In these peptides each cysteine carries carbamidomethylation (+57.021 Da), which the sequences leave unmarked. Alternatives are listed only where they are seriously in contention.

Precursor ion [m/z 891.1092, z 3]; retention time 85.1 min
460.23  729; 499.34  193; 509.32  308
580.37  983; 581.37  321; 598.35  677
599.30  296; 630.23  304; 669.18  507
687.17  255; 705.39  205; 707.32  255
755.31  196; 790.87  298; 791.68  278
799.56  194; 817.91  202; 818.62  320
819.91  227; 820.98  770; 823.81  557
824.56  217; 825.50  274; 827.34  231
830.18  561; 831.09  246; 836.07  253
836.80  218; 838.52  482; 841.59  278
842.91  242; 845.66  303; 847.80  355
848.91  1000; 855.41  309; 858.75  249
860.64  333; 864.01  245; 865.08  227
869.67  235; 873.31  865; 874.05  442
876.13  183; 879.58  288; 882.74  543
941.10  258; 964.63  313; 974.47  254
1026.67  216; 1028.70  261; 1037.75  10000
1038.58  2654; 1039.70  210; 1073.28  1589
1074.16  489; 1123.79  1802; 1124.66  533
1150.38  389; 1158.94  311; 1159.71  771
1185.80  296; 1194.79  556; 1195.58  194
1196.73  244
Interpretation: LAVAATAPPDAPNREEVFDERAANF
Estimated confidence: highly likely
PTMs: none | Formula: C117H179N33O39 | Calculated mass: 2670.3038 Da | Precursor error: +0.7 ppm | Explained intensity: 42% | Species: Homo sapiens | Neutral mass: 2670.306 Da | Residues the ladder does not order: L1-A5, P8-D19, E20-F25
Fragment assignments: b6-H2O at 509.32; b7-H2O at 580.37; b7-H2O iso1 at 581.37; b7 at 598.35; y6 at 707.32; y18++ at 1037.75; y19++ at 1073.28; y20++ at 1123.79

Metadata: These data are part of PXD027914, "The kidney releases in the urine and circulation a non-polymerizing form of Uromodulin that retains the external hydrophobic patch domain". Derived from Homo sapiens. Sample conditions: method: Orbitrap Fusion Lumos, chymotrypsin digest, CID. Protein digestion was performed with chymotrypsin. Fragmentation technique: CID. The fragment scans are low resolution (about ±0.5 m/z).